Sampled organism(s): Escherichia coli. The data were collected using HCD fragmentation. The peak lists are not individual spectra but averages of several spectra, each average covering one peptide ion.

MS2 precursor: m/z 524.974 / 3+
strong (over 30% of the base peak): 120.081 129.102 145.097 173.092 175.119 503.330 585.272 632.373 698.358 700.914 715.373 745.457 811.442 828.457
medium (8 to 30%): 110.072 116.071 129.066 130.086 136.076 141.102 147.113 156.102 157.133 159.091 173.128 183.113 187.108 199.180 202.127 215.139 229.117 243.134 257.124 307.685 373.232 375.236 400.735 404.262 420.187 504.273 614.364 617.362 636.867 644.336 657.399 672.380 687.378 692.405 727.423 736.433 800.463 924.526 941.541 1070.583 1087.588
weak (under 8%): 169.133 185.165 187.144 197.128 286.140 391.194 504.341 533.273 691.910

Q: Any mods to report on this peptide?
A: No modifications to list.

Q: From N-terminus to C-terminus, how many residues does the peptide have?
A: Peptide length = 14 residues.

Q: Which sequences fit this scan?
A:
1) TASLRDALLEVTRK | 99%

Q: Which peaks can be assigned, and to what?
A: y1-H2O at 129.102, y1-NH3 at 130.086, a2 at 145.097, y1 at 147.113, b2 at 173.092, int(LE-CO) at 215.139, int(EV) at 229.117, int(LE) at 243.134, y5-H2O++ at 307.685, y6++ at 373.232, y3 at 404.262, y4 at 503.330, y4 isotope at 504.341, y5-H2O at 614.364, y5 at 632.373, b6 at 644.336, y11++ at 657.399, a7 at 687.378, y12-H2O++ at 691.910, y12-NH3++ at 692.405, y12++ at 700.914, b7 at 715.373, y13++ at 736.433, y6 at 745.457, a8 at 800.463, b8 at 828.457, b9 at 941.541, b10 at 1070.583

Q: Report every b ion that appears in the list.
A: b2, b6, b7, b8, b9 and b10.

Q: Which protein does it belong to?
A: Arabinose 5-phosphate isomerase KdsD (kdsD, P45395), residues 222 to 235.

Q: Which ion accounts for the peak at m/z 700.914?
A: The ion observed at m/z 700.914 is y12++. It represents the last 12 residues (SLRDALLEVTRK), charge 2+.

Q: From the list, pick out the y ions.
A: y1, y3, y4, y5, y6, y11, y12 and y13.